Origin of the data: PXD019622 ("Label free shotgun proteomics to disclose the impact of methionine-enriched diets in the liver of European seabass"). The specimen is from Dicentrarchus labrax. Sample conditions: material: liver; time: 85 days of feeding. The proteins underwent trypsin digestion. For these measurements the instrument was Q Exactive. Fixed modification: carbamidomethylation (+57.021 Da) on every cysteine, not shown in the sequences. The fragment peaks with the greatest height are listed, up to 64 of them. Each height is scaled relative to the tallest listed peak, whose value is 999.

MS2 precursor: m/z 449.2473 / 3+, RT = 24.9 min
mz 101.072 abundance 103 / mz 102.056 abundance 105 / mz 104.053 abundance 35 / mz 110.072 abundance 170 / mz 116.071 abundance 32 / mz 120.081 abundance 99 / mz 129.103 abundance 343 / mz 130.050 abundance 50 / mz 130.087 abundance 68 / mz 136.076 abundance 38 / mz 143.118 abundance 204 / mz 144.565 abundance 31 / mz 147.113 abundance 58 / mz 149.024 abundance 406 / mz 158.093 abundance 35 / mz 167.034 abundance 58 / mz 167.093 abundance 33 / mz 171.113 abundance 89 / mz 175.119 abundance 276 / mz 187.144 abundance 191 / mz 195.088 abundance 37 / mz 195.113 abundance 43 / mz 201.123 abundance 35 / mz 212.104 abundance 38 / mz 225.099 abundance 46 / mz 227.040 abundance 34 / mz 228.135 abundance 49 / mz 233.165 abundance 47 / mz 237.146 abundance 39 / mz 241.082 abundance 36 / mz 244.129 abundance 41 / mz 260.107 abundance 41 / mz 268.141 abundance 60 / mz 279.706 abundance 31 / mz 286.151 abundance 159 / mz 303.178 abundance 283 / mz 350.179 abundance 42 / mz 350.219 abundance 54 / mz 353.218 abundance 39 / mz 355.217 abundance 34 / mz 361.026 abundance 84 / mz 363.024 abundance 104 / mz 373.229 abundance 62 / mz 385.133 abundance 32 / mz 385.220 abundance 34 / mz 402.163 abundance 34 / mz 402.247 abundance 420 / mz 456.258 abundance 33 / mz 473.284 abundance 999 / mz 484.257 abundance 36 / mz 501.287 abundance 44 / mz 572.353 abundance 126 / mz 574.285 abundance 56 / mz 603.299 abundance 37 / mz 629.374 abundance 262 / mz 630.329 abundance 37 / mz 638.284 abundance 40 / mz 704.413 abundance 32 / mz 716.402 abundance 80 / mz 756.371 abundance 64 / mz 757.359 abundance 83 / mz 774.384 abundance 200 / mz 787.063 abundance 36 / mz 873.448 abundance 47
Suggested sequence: KLMQESGVAVQR (99%)
Modifications: none
Chemical formula: C56H100N18O18S
Calculated mass: 1344.7184 Da
Precursor mass error: +1.3 ppm
Share of listed intensity explained: 62%
Bonds covered: 9 of 11
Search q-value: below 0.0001
Protein: Succinate--CoA ligase [GDP-forming] subunit beta, mitochondrial (SUCLG2, A0A8P4GB30)
Protein positions: 47-58
Neutral mass: 1344.720 Da
Residues the ladder does not order: K1-M3
Explained peaks:
imm Q: 101.072
imm E: 102.056
imm M: 104.053
int(VA-28): 143.118
y1-17: 158.093
int(VA): 171.113
y1: 175.119
int(VQ): 228.135
y4^2: 237.146
int(SGV): 244.129
int(MQ): 260.107
y2-17: 286.151
y2: 303.178
b6-18^2: 350.179
b3-18: 355.217
b3: 373.229
y3-17: 385.220
int(QESG): 402.163
y3: 402.247
y4-17: 456.258
y4: 473.284
b4-17: 484.257
b4: 501.287
y5: 572.353
y6: 629.374
b5: 630.329
y7: 716.402
b7-18: 756.371
b7-17: 757.359
b7: 774.384
b8: 873.448